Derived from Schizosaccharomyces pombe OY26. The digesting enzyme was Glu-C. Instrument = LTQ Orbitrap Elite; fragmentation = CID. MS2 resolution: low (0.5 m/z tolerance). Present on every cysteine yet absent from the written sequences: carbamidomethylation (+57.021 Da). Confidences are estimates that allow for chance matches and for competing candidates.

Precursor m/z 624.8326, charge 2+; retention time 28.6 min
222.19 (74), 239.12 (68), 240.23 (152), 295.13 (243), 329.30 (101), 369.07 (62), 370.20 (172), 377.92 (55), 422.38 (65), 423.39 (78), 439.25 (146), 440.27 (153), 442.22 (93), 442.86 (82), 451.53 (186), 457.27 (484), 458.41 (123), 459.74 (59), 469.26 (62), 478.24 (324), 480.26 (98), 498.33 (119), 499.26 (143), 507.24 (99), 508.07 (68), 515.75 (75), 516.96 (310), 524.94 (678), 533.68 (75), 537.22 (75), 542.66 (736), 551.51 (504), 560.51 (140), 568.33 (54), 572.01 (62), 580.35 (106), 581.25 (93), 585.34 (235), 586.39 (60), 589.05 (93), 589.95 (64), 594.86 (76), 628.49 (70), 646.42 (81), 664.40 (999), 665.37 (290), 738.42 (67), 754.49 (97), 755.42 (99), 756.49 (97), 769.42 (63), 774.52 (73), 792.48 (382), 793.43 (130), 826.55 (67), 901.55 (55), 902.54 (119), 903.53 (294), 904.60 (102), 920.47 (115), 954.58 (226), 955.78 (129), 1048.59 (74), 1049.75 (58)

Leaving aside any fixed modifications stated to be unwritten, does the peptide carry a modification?
None.

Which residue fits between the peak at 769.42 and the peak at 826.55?
The match is glycine (G): gap 57.13, residue mass 57.02.

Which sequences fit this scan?
AEKQKPSGKFE
Probability correct: 99%

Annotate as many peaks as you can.
y6 664.40
y9²⁺ 524.94
b10²⁺ 551.51
b4 457.27
y7 792.48
y8-NH3 903.53
y2 295.13
b5 585.34
b9 954.58
b4-NH3 440.27
b4-H2O 439.25
y7 isotope 793.43
b4 isotope 458.41
y8-H2O 902.54
y8 920.47
y8-NH3 isotope 904.60
b3 329.30
y4 480.26
y3 423.39
y9 1048.59
y7-H2O 774.52
b8 826.55
b7 769.42
b5 isotope 586.39
y9 isotope 1049.75
b5-NH3 568.33

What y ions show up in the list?
y2, y3, y4, y6, y7, y8 and y9.

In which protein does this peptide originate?
Heat shock protein homolog pss1 (pss1, O59838), residues 677 to 687.